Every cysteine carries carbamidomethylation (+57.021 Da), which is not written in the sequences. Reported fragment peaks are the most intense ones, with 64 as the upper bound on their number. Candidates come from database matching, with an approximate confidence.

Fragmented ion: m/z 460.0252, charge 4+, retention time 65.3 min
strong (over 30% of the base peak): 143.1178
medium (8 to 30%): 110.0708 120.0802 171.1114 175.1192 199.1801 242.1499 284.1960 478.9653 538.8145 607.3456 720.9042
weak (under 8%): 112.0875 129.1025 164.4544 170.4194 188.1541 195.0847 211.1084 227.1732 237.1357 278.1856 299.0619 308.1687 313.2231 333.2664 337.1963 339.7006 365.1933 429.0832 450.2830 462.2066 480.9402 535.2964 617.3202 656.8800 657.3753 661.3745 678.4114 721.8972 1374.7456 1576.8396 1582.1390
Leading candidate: GILLGAVHGIVESLFRR, very high
Molecular formula: C84H141N25O21
Intensity explained: 84%
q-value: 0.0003
Organism: Arabidopsis thaliana
Residues whose order the peaks leave open: G1-I2, G5-A6, G9-E12, S13-R16
Ions assigned:
143.1178 a2
199.1801 internal IL-28
171.1114 b2
720.9042 y13^2
110.0708 imm(H)
284.1960 b3
175.1192 y1
538.8145 y9^2
607.3456 y10^2
120.0802 imm(F)
242.1499 internal LGA
227.1732 internal IL
365.1933 internal GAVH
339.7006 y5^2
237.1357 internal VH
678.4114 y5
656.8800 y11^2
112.0875 imm(R-17)
480.9402 y13^3
661.3745 y5-17

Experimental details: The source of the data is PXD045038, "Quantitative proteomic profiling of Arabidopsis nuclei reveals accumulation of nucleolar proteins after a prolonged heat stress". The biological material was derived from Arabidopsis thaliana. Conditions of this sample: strain: Col-0; material: seedling nuclei; time: 15-day-old seedlings; medium: MS medium with 1% sucrose; extract: nuclear protein extract. Proteolytic enzyme: trypsin. The spectra were recorded on Q Exactive Plus.